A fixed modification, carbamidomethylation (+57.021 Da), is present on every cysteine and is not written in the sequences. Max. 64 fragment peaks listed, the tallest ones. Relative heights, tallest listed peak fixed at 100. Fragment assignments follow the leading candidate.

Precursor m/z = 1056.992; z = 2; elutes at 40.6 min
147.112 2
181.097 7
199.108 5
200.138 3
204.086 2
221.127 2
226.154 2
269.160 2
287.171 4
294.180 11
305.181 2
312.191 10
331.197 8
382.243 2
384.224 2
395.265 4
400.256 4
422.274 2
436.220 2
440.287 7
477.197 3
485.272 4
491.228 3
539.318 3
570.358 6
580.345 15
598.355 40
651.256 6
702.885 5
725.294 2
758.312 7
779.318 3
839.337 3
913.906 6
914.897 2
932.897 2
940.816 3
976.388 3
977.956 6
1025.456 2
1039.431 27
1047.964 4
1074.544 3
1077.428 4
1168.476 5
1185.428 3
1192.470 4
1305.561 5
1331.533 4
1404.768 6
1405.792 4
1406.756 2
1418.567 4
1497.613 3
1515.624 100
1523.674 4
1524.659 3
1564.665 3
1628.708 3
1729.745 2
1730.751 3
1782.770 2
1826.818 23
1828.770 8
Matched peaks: 147.112 y1 +K, 331.197 y3 +PS, 491.228 y4 +C, 651.256 y5 +C, 779.318 y6 +Q, 1039.431 y8 +PY, 1168.476 y9 +E, 1331.533 y10 +Y, 1418.567 y11 +S, 1515.624 y12 +P, 758.312 y12^2, 1628.708 y13 +I, 1729.745 y14 +T, 1826.818 y15 +P, 913.906 y15^2, 977.956 y16^2 +K, 287.171 b3 +SAK, 384.224 b4 +P, 485.272 b5 +T, 598.355 b6 +I, 1074.544 b10, 1782.770 b15, 1497.613 y12-H2O, 269.160 b3-H2O, 580.345 b6-H2O, 570.358 a6, 181.097 PT-H2O internal, 199.108 PT internal, 200.138 AK internal, 226.154 KP internal, 294.180 PTI-H2O internal, 312.191 PTI internal, 440.287 KPTI internal, 477.197 PSYE internal, 1730.751 y14 iso1
Match: SAKPTIPSYEPYQCCPSK (confidence 0.99)
PTMs: only the fixed ones
Formula: C92H141N23O30S2
Monoisotopic mass: 2111.9656 Da
Explained intensity: 78%
Bonds covered: 14 of 17
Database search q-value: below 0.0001
Measured neutral mass: 2111.969 Da

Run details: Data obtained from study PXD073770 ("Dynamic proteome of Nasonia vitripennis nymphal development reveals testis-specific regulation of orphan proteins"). The sample comes from Nasonia vitripennis. The protease here was trypsin. Instrument used: Q Exactive HF.